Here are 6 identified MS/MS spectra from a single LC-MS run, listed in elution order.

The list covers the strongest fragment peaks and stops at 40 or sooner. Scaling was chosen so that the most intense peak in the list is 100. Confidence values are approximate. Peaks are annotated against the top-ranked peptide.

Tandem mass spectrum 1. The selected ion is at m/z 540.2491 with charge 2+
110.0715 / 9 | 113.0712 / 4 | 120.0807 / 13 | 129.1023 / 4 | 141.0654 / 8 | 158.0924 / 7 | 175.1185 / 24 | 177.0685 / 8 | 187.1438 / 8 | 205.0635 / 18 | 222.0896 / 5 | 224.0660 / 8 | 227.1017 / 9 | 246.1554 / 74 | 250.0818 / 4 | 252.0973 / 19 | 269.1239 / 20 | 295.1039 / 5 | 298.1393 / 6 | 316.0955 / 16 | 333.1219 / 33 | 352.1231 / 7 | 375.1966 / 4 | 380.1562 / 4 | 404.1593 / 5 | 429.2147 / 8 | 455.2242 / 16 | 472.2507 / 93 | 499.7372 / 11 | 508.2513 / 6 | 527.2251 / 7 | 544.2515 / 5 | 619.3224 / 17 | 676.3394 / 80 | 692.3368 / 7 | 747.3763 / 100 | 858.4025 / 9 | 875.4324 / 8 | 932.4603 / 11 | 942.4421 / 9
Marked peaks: y1 at 175.1185, y2 at 246.1554, y3 at 375.1966, y4 at 472.2507, y5 at 619.3224, y6 at 676.3394, y7 at 747.3763, y8 at 875.4324, y9 at 932.4603, b2 at 205.0635, b3 at 333.1219, b4 at 404.1593, y1-NH3 at 158.0924, y4-NH3 at 455.2242, y8-NH3 at 858.4025, y8-H2O 2+ at 429.2147, b2-CH4SO at 141.0654, b3-CH4SO at 269.1239, b3-NH3 at 316.0955, b6-CH4SO at 544.2515, a2 at 177.0685, prec-CH4SO 2+ at 508.2513, int PE at 227.1017, int PEA at 298.1393, F immonium at 120.0807
Proposed sequence: M[Oxidation]GQAGFPEAR [99%]

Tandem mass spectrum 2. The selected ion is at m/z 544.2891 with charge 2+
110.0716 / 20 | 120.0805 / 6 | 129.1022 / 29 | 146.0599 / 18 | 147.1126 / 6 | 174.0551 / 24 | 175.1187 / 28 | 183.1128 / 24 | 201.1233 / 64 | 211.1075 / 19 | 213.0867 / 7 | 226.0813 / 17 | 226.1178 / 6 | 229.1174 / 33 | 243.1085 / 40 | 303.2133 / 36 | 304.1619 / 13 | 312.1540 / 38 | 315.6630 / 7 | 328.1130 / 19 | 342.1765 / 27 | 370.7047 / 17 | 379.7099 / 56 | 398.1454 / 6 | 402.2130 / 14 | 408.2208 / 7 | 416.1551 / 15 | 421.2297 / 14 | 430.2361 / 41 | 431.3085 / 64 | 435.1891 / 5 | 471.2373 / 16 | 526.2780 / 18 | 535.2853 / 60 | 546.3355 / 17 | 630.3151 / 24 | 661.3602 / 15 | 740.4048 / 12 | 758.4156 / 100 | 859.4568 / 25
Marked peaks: y1 at 147.1126, y2 at 303.2133, y3 at 431.3085, y4 at 546.3355, y5 at 661.3602, y6 at 758.4156, y6 2+ at 379.7099, y7 at 859.4568, y7 2+ at 430.2361, b2 at 229.1174, b8 2+ at 471.2373, y1-H2O at 129.1022, y6-H2O at 740.4048, y6-H2O 2+ at 370.7047, y7-H2O 2+ at 421.2297, b2-H2O at 211.1075, b3-H2O at 312.1540, a2 at 201.1233, prec-H2O 2+ at 535.2853, int PD at 213.0867, int PDD at 328.1130
Proposed sequence: EVTPDDKRK [99%]

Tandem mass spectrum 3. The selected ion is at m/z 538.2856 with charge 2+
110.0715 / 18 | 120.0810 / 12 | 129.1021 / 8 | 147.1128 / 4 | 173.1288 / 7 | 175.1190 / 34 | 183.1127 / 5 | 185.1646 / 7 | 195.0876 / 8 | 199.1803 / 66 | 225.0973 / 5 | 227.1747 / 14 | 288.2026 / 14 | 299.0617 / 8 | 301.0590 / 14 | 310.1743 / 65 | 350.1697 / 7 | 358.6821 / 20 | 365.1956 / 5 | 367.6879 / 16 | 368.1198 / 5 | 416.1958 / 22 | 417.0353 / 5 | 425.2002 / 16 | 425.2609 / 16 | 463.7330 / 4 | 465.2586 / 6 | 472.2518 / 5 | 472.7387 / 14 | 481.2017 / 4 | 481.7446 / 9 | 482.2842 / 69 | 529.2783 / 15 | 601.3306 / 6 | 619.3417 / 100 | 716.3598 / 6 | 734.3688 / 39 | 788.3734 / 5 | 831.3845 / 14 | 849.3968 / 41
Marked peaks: y1 at 175.1190, y2 at 288.2026, y3 at 425.2609, y4 at 482.2842, y5 at 619.3417, y5 2+ at 310.1743, y6 at 734.3688, y6 2+ at 367.6879, y7 at 849.3968, y7 2+ at 425.2002, y8 2+ at 481.7446, b2 at 227.1747, b7 at 788.3734, y4-NH3 at 465.2586, y6-H2O at 716.3598, y6-H2O 2+ at 358.6821, y7-H2O at 831.3845, y7-H2O 2+ at 416.1958, y8-H2O 2+ at 472.7387, a2 at 199.1803, prec-H2O 2+ at 529.2783, int HG at 195.0876, int DDH at 368.1198, int LDDH at 481.2017, H immonium at 110.0715
Proposed sequence: LLDDHGHIR [99%]

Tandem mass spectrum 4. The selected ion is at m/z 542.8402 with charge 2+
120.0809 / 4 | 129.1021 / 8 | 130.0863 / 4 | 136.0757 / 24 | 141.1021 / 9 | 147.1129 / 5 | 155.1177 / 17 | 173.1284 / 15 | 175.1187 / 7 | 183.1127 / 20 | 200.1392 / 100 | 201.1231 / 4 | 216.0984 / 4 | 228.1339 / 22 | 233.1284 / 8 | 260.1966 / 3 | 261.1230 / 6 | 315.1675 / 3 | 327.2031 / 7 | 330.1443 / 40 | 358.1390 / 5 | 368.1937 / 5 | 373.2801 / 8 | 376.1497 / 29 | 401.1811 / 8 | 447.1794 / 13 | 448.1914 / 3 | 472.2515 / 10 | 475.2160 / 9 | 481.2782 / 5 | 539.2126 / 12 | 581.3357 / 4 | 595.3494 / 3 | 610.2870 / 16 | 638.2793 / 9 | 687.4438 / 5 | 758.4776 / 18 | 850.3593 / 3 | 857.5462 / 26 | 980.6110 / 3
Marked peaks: y1 at 147.1129, y2 at 260.1966, y3 at 373.2801, y6 at 687.4438, y7 at 758.4776, y8 at 857.5462, b2 at 228.1339, b3 at 327.2031, y1-H2O at 129.1021, y1-NH3 at 130.0863, a2 at 200.1392, int NTV at 315.1675
Proposed sequence: NIVANTVLLK [99%]

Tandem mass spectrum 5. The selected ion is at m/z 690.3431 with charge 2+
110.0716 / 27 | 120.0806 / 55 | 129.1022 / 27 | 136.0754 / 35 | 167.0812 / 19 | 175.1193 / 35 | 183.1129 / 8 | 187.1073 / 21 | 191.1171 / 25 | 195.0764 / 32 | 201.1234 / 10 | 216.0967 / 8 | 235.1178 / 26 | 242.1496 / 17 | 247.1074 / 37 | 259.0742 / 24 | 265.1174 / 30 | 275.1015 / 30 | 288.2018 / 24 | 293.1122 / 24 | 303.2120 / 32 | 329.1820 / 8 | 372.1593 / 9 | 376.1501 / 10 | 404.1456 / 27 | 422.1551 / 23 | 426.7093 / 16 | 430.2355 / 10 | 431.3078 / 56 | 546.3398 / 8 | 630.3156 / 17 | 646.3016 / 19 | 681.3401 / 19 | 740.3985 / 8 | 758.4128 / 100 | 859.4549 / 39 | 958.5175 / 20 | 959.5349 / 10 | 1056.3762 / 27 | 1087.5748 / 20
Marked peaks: y2 at 303.2120, y3 at 431.3078, y4 at 546.3398, y6 at 758.4128, y7 at 859.4549, y7 2+ at 430.2355, y8 at 958.5175, y9 at 1087.5748, b2 at 293.1122, b3 at 422.1551, y1-H2O at 129.1022, y6-H2O at 740.3985, b2-H2O at 275.1015, b3-H2O at 404.1456, a2 at 265.1174, prec-H2O 2+ at 681.3401, int VT-H2O at 183.1129, int VT at 201.1234, Y immonium at 136.0754
Proposed sequence: EYEVTPDDKRK [99%]

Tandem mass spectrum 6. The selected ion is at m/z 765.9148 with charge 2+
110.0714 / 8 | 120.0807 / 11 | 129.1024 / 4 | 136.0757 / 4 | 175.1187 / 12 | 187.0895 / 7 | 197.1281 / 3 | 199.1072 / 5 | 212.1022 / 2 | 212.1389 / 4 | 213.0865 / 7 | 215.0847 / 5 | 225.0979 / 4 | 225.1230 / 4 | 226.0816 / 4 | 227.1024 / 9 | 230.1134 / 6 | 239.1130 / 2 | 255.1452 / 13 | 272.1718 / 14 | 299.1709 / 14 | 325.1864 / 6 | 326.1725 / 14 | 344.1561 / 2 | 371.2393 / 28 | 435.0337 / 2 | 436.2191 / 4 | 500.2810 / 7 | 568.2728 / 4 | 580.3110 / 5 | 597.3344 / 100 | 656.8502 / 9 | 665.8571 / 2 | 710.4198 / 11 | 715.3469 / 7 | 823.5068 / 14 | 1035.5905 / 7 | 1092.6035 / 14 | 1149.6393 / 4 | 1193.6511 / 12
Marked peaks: y1 at 175.1187, y2 at 272.1718, y3 at 371.2393, y4 at 500.2810, y5 at 597.3344, y6 at 710.4198, y7 at 823.5068, y9 at 1035.5905, y10 at 1092.6035, y11 at 1193.6511, y12 2+ at 665.8571, y2-NH3 at 255.1452, y5-NH3 at 580.3110, y12-H2O 2+ at 656.8502, int VP at 197.1281, int PE-CO at 199.1072, int PD at 213.0865, int SH at 225.0979, int PE at 227.1024, int HT at 239.1130, int PDL at 326.1725, H immonium at 110.0714
Proposed sequence: LSHTGPDLIPEVPR [99%]

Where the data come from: The biological source of the sample is Homo sapiens. Fragmented using HCD.